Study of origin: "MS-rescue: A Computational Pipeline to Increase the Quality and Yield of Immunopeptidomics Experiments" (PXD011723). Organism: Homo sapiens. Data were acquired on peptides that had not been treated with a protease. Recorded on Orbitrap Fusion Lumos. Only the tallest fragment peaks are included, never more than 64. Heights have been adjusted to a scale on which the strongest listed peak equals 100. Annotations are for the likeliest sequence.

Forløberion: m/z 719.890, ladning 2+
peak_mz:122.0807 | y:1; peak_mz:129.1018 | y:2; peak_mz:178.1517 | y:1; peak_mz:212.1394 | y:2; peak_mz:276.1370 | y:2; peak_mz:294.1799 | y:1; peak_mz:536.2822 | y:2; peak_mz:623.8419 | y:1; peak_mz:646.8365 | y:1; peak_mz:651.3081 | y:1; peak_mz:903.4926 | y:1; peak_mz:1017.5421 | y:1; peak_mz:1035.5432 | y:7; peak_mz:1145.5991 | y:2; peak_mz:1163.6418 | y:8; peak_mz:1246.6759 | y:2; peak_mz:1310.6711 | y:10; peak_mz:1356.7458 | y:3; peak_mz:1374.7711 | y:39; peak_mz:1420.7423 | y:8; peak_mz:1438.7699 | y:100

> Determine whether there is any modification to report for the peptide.
Yes, specifically oxidation on M2.

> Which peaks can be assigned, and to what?
* 294.1799 = y2
* 536.2822 = y4
* 651.3081 = y5
* 1035.5432 = y9
* 1163.6418 = y10
* 1310.6711 = y11
* 276.1370 = b2
* 903.4926 = b8
* 1017.5421 = b9
* 1145.5991 = b10
* 646.8365 = b11(2+)
* 129.1018 = y1-H2O
* 1246.6759 = y11-CH4SO
* 212.1394 = b2-CH4SO
* 1438.7699 = precursor

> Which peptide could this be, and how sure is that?
#1 KM[+15.9949]KGTLIDNQFK [0.99]